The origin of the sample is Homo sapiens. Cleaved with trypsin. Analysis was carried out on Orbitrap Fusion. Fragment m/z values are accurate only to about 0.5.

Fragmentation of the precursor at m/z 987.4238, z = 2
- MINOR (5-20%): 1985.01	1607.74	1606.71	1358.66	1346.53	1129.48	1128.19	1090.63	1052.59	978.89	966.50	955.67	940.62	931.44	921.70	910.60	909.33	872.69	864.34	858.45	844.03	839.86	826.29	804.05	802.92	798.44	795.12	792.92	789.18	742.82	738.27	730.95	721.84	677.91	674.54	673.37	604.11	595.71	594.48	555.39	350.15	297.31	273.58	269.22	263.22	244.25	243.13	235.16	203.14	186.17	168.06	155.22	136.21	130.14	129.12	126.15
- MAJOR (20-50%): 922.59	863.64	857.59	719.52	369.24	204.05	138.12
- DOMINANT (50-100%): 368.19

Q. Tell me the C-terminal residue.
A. L/I = leucine or isoleucine.

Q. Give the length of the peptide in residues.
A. It contains 17 residues.

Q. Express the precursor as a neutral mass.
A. Neutral mass = 2 × (m/z − 1.00728) = 1972.833 Da.

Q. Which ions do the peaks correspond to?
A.
ion	m/z
y6	789.18
y14	1606.71
y15^2	872.69
b3	368.19
b5	594.48
b7	826.29
b8	940.62
b13^2	719.52
b14^2	792.92
b15^2	857.59
y2-H2O	243.13
y14-H2O^2	795.12
y15-H2O^2	863.64
b3-H2O	350.15
a2	203.14
a7	798.44
b3+i	369.24
y14+i	1607.74

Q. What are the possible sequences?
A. VMHPETMNTSGHDFEEL (99%)

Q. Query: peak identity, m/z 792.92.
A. What appears at m/z 792.92 is b14^2, namely the first 14 residues (VMHPETMNTSGHDF), charge 2+.

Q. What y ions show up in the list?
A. y6, y14 and y15.

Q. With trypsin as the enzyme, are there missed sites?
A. The peptide contains none.